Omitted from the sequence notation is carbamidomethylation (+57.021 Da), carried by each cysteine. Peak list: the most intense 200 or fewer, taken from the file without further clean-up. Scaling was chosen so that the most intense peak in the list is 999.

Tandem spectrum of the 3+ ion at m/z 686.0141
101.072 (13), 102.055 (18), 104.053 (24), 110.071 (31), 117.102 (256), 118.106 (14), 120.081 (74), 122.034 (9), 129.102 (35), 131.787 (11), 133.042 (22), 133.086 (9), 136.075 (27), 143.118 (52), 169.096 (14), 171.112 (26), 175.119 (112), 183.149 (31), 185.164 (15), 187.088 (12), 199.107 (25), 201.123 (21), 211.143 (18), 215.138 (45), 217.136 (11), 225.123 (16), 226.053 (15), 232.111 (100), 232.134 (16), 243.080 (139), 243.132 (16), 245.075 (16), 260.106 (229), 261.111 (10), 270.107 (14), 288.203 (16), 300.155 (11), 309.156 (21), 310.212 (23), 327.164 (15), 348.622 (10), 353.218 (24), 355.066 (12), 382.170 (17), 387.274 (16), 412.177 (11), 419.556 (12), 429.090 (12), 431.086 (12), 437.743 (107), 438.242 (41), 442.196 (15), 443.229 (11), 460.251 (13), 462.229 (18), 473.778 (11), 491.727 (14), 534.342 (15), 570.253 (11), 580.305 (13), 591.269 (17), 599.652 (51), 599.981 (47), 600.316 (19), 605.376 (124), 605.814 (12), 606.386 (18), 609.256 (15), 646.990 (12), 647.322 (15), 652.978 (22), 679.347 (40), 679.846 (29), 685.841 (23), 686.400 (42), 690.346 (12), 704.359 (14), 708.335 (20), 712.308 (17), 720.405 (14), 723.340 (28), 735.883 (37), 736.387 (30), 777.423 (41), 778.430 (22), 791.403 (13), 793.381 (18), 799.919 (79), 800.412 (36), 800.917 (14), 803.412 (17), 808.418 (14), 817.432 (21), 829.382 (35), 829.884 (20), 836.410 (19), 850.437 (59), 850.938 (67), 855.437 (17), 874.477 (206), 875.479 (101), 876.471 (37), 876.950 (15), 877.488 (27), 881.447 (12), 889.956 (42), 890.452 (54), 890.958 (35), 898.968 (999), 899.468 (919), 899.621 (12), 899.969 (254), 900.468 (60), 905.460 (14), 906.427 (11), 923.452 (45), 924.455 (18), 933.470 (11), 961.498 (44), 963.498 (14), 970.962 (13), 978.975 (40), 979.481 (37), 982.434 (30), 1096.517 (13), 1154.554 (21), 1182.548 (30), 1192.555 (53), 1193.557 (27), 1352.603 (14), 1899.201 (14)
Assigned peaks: no assignments
Proposed peptide: unidentified
Observed mass: 2055.020 Da

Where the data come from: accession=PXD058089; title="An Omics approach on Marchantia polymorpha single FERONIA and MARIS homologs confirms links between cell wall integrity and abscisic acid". Species of origin: Marchantia polymorpha. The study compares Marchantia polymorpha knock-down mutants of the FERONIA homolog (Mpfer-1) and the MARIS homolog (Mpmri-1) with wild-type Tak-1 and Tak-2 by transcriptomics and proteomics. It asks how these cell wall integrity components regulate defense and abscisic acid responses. Conditions of this sample: run type: fraction series; material: thallus with rhizoids; pooled conditions: Tak-1, Tak-2, Mpfer-1, Mpmri-1; extract: strong cation exchange fractionation; fraction: SCX fraction 7. Digest: trypsin. How were the spectra acquired? On Q Exactive Plus, using HCD.